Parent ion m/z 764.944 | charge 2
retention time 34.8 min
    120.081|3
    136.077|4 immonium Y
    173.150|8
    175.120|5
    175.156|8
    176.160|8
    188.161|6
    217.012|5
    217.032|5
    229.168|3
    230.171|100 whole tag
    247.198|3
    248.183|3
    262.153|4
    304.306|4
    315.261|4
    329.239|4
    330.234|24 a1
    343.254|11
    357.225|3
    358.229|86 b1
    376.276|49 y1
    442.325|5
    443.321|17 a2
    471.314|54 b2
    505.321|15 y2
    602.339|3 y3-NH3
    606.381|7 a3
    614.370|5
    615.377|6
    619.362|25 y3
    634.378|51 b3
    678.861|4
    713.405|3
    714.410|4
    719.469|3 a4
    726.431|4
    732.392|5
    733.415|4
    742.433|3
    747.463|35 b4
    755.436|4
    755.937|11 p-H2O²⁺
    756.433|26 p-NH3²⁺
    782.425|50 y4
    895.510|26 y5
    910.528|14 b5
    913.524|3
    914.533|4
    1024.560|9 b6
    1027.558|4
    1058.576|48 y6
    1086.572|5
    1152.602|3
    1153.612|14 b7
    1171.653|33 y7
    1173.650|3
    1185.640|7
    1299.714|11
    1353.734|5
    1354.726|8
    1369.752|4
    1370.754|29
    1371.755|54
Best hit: [TMT6plex]-QIYIYNEK[TMT6plex] (confidence 99%)
Elemental formula: C66[13C]8H115N13[15N]2O19
Calculated mass: 1527.8703 Da
Share of listed intensity explained: 72%
Cleavages seen: 7 of 7
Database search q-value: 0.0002
From protein: Nuclear pore complex protein Nup93 (Nup93, Q66HC5)
Residues: 188-195
Organism: Rattus norvegicus
Observed mass: 1527.873 Da
Residues whose order the peaks leave open: none

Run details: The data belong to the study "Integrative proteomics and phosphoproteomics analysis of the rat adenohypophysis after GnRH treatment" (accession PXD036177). Taxon: Rattus norvegicus. Experimental condition: material: adenohypophysis; multiplexed conditions: negative control and GnRH (gonadorelin) treated. The protease here was trypsin. Fragmentation by HCD; spectra measured on Q Exactive HF.